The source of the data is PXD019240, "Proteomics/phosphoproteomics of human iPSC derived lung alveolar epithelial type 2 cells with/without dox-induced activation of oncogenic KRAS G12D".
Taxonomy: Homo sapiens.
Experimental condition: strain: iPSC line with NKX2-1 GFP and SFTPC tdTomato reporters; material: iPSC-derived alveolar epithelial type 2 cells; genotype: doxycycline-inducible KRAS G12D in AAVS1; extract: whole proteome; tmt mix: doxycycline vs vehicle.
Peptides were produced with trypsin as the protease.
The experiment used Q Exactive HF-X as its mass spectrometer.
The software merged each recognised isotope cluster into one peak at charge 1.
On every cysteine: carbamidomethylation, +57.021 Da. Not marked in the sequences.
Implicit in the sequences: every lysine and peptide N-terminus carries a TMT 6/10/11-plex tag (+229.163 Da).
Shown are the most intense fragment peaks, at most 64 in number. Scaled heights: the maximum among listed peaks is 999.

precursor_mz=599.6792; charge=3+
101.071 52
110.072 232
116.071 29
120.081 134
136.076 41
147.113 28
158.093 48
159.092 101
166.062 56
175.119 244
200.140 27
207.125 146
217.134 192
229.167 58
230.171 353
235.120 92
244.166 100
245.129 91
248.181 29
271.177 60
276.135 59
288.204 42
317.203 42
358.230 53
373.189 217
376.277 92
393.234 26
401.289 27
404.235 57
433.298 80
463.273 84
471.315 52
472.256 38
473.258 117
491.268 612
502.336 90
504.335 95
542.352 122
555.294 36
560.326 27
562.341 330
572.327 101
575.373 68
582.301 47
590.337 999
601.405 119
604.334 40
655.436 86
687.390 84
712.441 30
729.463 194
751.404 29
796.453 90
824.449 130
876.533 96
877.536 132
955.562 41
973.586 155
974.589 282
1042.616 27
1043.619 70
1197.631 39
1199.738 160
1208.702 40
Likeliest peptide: SSSVPHPFQVTLLR (0.99)
PTMs: only the fixed ones
Elemental formula: C79[13C]4H134N21[15N]O22
Precursor error: +0.6 ppm
Share of listed intensity explained: 72%
Backbone bonds with an ion: 13 of 13
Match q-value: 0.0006
Residues the ladder does not order: none
Annotation: Q immonium = 101.071, H immonium = 110.072, F immonium = 120.081, y1-NH3 = 158.093, y1 = 175.119, internal-PH-CO = 207.125, internal-PF-CO = 217.134, tag ion = 230.171, internal-PH = 235.120, internal-PF = 245.129, y2-NH3 = 271.177, internal-FQ = 276.135, y2 = 288.204, b1 = 317.203, internal-PFQ = 373.189, y3 = 401.289, b2 = 404.235, a3 = 463.273, internal-PFQV = 472.256, b3-H2O = 473.258, b3 = 491.268, y4 = 502.336, a4 = 562.341, b4-H2O = 572.327, b4 = 590.337, y5 = 601.405, b5 = 687.390, y6-NH3 = 712.441, y6 = 729.463, a6 = 796.453, b6 = 824.449, y7 = 876.533, y8 = 973.586